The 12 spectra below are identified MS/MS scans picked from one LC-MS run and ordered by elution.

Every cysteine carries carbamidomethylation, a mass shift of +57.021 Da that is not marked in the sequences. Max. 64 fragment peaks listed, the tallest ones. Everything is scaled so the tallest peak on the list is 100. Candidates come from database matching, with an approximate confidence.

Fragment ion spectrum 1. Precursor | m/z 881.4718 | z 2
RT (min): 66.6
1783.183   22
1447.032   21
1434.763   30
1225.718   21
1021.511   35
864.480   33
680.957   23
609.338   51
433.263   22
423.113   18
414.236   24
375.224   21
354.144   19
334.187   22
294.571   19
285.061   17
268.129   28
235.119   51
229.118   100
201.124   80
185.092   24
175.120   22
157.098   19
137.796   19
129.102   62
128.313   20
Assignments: y1-18 129.102, a2 201.124, b2 229.118, int. VPH 334.187, y3 375.224, int. PSTK 414.236, y5 609.338, y13 1434.763
Peptide call: VEVPSTKPSEVPHVEK (90%)
Mods: none | Precursor error: -1.0 ppm

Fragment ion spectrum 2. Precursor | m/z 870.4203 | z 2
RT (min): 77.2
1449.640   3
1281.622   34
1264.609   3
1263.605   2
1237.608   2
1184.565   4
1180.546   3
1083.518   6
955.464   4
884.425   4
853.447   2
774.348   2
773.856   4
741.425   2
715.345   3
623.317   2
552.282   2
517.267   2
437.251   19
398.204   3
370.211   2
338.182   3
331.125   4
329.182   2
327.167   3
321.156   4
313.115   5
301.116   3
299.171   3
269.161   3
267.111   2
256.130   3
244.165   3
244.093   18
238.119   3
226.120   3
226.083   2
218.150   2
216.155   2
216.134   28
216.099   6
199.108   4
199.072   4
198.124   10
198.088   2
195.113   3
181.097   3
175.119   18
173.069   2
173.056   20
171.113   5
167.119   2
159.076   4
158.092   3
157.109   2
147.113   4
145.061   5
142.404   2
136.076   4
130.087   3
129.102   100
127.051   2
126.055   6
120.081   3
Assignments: F immonium 120.081, Y immonium 136.076, a2 145.061, y1-18 157.109, y1-17 158.092, int. AS 159.076, int. PT-28 171.113, b2 173.056, y1 175.119, int. PT-18 181.097, int. SK-18 198.124, int. PT 199.108, a3 216.099, int. SK 216.134, b3-18 226.083, int. PTG-18 238.119, b3 244.093, int. PTG 256.130, int. NAD 301.116, b4-18 313.115, y2-17 321.156, int. PTGA 327.167, b4 331.125, y2 338.182, int. PTGAA 398.204, y3 437.251, y4 552.282, y5 623.317, y7 884.425, y8 955.464, y10 1083.518, y11 1184.565, y12-18 1263.605, y12-18 13C 1264.609, y12 1281.622
Peptide call: DGASKPTGAAFNADVYR (99%)
Mods: none | Precursor error: -0.8 ppm

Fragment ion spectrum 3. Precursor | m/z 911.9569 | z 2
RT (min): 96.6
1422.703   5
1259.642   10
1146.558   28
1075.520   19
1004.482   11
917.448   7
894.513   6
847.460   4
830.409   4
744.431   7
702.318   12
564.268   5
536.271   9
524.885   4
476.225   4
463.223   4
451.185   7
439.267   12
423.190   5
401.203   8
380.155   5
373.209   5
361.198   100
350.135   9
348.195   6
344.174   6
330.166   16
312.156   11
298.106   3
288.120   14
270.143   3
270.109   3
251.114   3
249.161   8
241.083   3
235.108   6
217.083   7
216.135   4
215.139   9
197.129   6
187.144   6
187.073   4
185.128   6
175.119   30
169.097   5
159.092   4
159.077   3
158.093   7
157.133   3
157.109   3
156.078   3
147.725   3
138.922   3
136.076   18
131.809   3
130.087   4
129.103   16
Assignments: Y immonium 136.076, y1-18 157.109, int. LA-28 157.133, y1-17 158.093, int. AS 159.077, W immonium 159.092, y1 175.119, int. LA 185.128, int. DA 187.073, a2 187.144, b2-18 197.129, b2 215.139, int. SK 216.135, int. TD 217.083, int. AY 235.108, int. TDA-18 270.109, int. TDA 288.120, b3-18 312.156, b3 330.166, y2-17 344.174, int. AYL 348.195, int. DAY 350.135, y2 361.198, a4 373.209, b4 401.203, int. TDAY 451.185, y3 476.225, a5 536.271, b5 564.268, y5 702.318, y6 830.409, y7 917.448, y8 1004.482, y9 1075.520, y10 1146.558, y11 1259.642, y12 1422.703
Peptide call: LTDAYLAASSKPEDWR (99%)
Mods: none | Precursor error: +5.2 ppm

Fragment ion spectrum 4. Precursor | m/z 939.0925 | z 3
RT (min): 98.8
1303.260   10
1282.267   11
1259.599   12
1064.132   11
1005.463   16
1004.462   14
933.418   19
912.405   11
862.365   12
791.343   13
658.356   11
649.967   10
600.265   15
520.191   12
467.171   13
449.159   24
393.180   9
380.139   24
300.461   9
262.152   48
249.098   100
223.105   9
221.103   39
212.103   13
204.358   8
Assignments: a2 221.103, b2 249.098, y2 262.152, b3 380.139, b4-18 449.159, b4 467.171, y7 791.343, y9 933.418, y10 1004.462, y10 13C 1005.463
Peptide call: (pyro)-QHMSASYSSGLASHEAALAAAGGHYDSR (90%)
Mods: cyclisation to pyroglutamate on the N-terminus | Precursor error: +5.0 ppm

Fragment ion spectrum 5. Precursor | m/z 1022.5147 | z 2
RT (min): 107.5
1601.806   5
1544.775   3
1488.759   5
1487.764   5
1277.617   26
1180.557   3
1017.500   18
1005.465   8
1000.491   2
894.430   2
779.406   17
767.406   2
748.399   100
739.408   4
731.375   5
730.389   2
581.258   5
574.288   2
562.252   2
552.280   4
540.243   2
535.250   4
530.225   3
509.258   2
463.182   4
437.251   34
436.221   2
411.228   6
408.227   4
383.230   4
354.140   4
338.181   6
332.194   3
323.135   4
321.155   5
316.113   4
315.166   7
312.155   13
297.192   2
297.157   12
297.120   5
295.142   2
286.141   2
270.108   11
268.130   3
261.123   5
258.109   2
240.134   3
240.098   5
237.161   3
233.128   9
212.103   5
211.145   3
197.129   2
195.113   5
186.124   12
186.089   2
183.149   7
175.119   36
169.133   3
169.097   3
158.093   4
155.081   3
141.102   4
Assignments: int. GP 155.081, y1-17 158.093, b2-17 169.097, int. PV-28 169.133, y1 175.119, int. PL-28 183.149, int. QG 186.089, b2 186.124, int. PV 197.129, int. PL 211.145, int. GGP 212.103, int. PY-28 233.128, int. EQ-18 240.098, int. EQ 258.109, int. PY 261.123, int. PGD 270.108, b3-18 297.157, int. DPV 312.155, b3 315.166, y2-17 321.155, y2 338.181, y3 437.251, y9^2+ 509.258, int. PYPGD 530.225, y4-17 535.250, b6-17 540.243, y4 552.280, int. PVDVY 574.288, int. PGDPVD 581.258, y6-18 730.389, y6-17 731.375, a8 739.408, y6 748.399, b8 767.406, y9 1017.500, y10 1180.557, y11 1277.617, y13 1487.764, y13 13C 1488.759, y14 1544.775, y15 1601.806
Peptide call: GKEQGGPLPYPGDPVDVYR (99%)
Mods: none | Precursor error: +4.3 ppm

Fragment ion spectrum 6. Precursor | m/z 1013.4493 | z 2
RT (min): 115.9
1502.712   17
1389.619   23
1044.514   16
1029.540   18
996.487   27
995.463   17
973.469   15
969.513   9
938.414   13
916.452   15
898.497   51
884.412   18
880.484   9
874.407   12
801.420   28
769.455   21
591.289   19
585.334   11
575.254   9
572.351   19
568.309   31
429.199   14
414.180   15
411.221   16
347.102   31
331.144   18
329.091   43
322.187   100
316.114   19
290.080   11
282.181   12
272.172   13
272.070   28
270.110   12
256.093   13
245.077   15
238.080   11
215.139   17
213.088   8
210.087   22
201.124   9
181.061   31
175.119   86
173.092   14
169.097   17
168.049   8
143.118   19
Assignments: y1 175.119, int. GPD 270.110, b2-18 272.070, b2 290.080, int. EDA 316.114, y2 322.187, b3-18 329.091, int. CGI 331.144, b3 347.102, y5 591.289, y8-64 874.407, y9-64 973.469, y10-64 1044.514, y13-64 1389.619, y14-64 1502.712
Peptide call: ECGILTEDAVAM(ox)EGPDFR (90%)
Mods: oxidation on M12 | Precursor error: +1.0 ppm

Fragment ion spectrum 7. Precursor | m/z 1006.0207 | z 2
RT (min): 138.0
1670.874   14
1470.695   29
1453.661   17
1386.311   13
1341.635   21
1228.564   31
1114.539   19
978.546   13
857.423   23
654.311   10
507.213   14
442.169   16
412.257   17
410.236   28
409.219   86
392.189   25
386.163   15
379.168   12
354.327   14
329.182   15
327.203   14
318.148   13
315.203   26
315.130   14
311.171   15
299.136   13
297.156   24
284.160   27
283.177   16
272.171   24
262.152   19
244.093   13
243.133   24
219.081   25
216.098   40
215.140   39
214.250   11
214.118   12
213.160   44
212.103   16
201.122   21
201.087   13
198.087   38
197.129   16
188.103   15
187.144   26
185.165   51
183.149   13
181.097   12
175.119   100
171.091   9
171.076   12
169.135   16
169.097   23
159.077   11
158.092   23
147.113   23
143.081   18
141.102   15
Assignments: y1-17 158.092, y1 175.119, a2 185.165, b2 213.160, y2 262.152, int. NTL-18 311.171, int. QEG 315.130, b3 327.203, int. NTL 329.182, y3-17 392.189, y3 409.219, b4-18 410.236, y4-17 507.213, y7 857.423, y10 1228.564, y11 1341.635, y12-17 1453.661, y12 1470.695
Peptide call: LVNTLELNQEGYIDFSR (99%)
Mods: none | Precursor error: +10.5 ppm

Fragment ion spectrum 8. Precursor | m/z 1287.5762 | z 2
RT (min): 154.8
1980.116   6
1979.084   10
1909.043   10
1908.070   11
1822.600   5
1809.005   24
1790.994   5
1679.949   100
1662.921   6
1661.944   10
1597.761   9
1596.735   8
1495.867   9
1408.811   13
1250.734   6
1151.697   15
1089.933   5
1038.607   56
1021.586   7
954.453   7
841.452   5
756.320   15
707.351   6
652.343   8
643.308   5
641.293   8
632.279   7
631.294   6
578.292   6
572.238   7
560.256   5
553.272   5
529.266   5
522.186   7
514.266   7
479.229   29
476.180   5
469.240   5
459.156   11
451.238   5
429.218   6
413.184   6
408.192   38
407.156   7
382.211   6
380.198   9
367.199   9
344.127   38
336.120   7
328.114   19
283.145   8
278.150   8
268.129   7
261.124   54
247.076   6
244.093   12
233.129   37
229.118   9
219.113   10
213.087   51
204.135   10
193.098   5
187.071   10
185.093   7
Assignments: b2 187.071, y2 204.135, b3 244.093, y3 367.199, b4 407.156, y4 514.266, b5 522.186, y5 643.308, y7 841.452, y15 1596.735
Peptide call: DAGYDPDMIPGINSGDDVVEFYGK (90%)
Mods: none | Precursor error: +4.3 ppm

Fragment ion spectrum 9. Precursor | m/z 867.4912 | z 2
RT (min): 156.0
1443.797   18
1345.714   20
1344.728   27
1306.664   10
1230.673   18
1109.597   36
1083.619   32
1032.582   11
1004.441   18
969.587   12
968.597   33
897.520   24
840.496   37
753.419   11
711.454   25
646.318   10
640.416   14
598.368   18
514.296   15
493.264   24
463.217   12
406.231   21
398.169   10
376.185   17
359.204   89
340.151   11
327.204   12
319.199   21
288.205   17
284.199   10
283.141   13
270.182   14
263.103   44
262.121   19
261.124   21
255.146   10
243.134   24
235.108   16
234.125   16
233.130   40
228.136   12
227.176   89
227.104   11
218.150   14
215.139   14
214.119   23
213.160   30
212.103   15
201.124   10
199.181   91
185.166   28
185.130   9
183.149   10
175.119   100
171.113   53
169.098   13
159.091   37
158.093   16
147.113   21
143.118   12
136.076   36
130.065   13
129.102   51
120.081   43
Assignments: a2 143.118, y1-17 158.093, b2 171.113, y1 175.119, int. GAV 228.136, b3 270.182, int. AVL 284.199, y2 288.205, int. GAVV 327.204, int. PDGGA 398.169, y4 514.296, y8 840.496, y9 897.520, y11 1109.597
Peptide call: VAVLELPDGGAVVPELR (99%)
Mods: none | Precursor error: -2.6 ppm

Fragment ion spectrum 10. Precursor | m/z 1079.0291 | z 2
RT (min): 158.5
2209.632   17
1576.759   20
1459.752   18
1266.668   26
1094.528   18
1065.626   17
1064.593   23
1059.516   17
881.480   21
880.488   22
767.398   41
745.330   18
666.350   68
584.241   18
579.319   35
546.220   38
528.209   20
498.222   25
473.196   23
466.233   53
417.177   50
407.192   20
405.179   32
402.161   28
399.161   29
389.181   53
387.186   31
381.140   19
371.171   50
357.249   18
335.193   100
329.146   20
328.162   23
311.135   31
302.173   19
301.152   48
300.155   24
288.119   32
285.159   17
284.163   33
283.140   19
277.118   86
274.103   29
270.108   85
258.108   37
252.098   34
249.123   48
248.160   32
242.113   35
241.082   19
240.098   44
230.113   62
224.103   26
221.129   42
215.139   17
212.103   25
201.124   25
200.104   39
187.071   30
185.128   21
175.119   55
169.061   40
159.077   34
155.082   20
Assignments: a2 159.077, b2-18 169.061, b2 187.071, y2 248.160, b3-18 270.108, int. SDA 274.103, int. LTS-18 284.163, b3 288.119, int. DAL 300.155, int. LTS 302.173, int. EQA-18 311.135, int. QAQ 328.162, int. EQA 329.146, y3 335.193, int. SDAL 387.186, int. AQSD 402.161, int. FEQ 405.179, b4-18 417.177, y4 466.233, b5-18 546.220, y5 579.319, y6 666.350, y7 767.398, y8 880.488, y10 1064.593, y12 1266.668
Peptide call: EGTFEQAQSDALLTSLMSTK (99%)
Mods: none | Precursor error: +6.0 ppm

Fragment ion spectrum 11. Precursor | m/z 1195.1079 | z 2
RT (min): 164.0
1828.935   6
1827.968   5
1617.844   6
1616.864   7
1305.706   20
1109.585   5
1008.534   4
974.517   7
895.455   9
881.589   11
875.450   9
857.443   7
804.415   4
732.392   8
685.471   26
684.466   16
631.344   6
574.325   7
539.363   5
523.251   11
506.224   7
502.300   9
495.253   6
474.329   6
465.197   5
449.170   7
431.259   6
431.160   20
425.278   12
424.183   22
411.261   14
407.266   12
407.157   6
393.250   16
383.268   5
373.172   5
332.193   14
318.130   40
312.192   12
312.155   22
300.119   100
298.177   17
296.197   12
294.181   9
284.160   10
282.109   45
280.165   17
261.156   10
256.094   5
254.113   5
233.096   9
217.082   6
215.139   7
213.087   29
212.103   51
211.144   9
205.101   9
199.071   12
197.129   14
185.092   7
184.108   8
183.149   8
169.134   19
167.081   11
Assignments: b2-18 199.071, b2 217.082, y2 261.156, int. PVT-18 280.165, int. VPV 296.197, int. PVT 298.177, b3-18 300.119, int. PDV 312.155, b3 318.130, y3 332.193, int. PVTI 411.261, int. PNPD 424.183, b4-18 431.160, y4 431.259, b4 449.170, int. YTEA 465.197, y5 502.300, int. PNPDV 523.251, int. PVTIY 574.325, y6 631.344, y7 732.392, y16-17^2+ 857.443, y8 895.455, y9 1008.534, y10 1109.585, y12 1305.706, y15 1616.864, y17 1827.968
Peptide call: DTTMLPNPDVPVTIYTEAVANK (99%)
Mods: none | Precursor error: +5.4 ppm

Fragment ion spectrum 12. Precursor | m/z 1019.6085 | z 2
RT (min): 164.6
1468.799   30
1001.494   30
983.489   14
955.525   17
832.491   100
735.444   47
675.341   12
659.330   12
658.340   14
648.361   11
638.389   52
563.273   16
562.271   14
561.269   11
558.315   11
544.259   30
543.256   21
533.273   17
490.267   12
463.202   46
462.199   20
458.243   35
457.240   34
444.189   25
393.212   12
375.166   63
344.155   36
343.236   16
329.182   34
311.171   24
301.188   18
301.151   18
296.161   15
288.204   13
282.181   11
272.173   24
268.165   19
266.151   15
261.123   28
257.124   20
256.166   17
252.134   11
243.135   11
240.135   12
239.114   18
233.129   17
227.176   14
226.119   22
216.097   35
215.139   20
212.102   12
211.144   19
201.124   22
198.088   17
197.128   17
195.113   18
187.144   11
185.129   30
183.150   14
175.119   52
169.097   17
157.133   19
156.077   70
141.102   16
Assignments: b2-18 198.088, b2 216.097, int. AGP 226.119, int. GPL 268.165, int. PPT 296.161, a3 301.188, b3-18 311.171, b3 329.182, y3 343.236, int. PPPT 393.212, int. PPPPT 490.267, y6 638.389, y7 735.444, y8 832.491
Peptide call: NTLLLDAGPLVVPPPPTPVK (90%)
Mods: none | Precursor error: +7.4 ppm

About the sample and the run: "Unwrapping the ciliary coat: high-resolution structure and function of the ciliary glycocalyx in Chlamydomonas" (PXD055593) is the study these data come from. In terms of species, the sample is from Chlamydomonas reinhardtii. The sample: strain: M32; genotype: wild type; material: isolated cilia. Enzyme used for proteolysis: trypsin. Data were collected with HCD fragmentation on Q Exactive HF.